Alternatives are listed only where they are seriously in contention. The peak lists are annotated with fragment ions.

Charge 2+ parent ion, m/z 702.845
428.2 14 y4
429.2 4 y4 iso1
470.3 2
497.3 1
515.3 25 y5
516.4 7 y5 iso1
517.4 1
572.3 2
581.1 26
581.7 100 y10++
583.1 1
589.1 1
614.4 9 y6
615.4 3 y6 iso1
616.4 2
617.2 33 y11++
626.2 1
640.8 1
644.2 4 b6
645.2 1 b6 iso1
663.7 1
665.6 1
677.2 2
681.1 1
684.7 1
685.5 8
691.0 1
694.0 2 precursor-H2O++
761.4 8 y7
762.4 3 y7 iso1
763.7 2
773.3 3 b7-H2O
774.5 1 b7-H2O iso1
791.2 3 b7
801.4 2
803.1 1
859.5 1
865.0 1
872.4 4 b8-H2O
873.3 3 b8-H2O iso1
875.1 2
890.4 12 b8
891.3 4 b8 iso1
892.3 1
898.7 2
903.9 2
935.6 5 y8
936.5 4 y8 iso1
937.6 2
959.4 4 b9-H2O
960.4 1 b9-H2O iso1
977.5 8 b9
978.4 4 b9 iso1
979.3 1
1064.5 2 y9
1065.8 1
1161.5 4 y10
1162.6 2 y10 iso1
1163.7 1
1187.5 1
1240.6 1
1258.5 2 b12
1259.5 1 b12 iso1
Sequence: GDAPEC[Propionamide]FVSPLAK
Probability: 0.90
Could also be: none in contention
PTMs: propionamide on C6 | Monoisotopic mass: 1403.6755 Da | Explained intensity: 78% | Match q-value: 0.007 | Measured neutral mass: 1403.675 Da

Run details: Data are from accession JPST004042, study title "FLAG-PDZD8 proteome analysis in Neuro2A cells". The sample analysed here came from Mus musculus. Experimental condition: strain: Neuro2A; material: cells; extract: anti-FLAG immunoprecipitate, SDS-PAGE separated. The digesting enzyme was trypsin. The experiment used LTQ Orbitrap as its mass spectrometer. Fragment masses are of low resolution, good to about 0.5 m/z.